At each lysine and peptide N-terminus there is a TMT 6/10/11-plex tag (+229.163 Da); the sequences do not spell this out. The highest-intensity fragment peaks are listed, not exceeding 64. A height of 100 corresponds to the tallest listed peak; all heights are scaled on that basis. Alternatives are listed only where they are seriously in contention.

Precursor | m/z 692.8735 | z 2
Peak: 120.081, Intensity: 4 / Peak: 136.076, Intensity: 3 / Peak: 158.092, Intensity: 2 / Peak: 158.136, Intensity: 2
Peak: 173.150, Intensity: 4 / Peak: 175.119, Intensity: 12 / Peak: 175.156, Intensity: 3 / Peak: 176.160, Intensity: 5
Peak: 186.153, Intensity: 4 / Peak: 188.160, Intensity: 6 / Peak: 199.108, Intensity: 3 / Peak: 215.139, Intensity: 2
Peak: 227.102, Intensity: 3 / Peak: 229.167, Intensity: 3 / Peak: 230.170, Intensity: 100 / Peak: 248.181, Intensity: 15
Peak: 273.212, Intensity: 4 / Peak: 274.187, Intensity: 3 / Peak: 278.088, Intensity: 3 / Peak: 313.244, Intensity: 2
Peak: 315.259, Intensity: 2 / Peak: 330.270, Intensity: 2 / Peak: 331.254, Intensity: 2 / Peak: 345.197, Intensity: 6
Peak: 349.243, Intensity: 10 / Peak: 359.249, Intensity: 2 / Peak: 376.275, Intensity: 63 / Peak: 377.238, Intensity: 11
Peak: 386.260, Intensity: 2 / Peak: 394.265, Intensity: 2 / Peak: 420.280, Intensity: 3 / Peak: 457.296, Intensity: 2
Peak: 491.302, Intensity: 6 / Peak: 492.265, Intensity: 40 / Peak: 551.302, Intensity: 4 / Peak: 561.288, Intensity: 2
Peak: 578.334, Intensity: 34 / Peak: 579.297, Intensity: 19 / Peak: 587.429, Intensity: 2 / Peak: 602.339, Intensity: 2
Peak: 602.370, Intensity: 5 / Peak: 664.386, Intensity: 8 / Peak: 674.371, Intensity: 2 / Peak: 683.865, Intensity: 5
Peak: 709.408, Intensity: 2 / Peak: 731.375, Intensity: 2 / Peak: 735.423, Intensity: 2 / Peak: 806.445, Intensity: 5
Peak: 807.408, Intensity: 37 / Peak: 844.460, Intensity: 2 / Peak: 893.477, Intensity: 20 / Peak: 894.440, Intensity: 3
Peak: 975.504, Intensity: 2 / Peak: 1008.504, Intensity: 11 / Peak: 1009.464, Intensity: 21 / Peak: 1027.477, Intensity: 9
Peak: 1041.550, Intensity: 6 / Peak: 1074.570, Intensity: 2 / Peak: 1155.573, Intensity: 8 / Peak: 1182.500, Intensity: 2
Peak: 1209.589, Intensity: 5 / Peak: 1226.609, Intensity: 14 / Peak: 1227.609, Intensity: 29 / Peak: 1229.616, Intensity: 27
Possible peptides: {"FDSIDSDK": 0.99}
Matched intensity: 64% | Backbone bonds with an ion: 6 of 7 | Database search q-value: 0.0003 | Source protein: Calcium-transporting ATPase (PMCA, Q59DP9) | Residues: 1084-1091 | Neutral mass: 1383.732 Da | Residues the ladder does not order: I4-D5
Peak assignments: {"376.275": "y1", "491.302": "y2", "578.334": "y3", "806.445": "y5", "893.477": "y6", "1008.504": "y7", "377.238": "b1", "492.265": "b2", "579.297": "b3", "807.408": "b5", "894.440": "b6", "1009.464": "b7", "359.249": "y1-NH3", "561.288": "b3-H2O", "674.371": "b4-H2O", "349.243": "a1", "551.302": "a3", "683.865": "p-H2O^2", "120.081": "immonium F", "230.170": "whole tag"}

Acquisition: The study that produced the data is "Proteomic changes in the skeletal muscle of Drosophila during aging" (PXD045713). The sample under study is from Drosophila melanogaster. Sample details: run type: fraction series; strain: w1118; material: thorax (skeletal muscle), male; mixed conditions: age 1 week and 8 weeks; fraction: 12. Proteolysis: trypsin. Data were collected with HCD fragmentation on Orbitrap Fusion.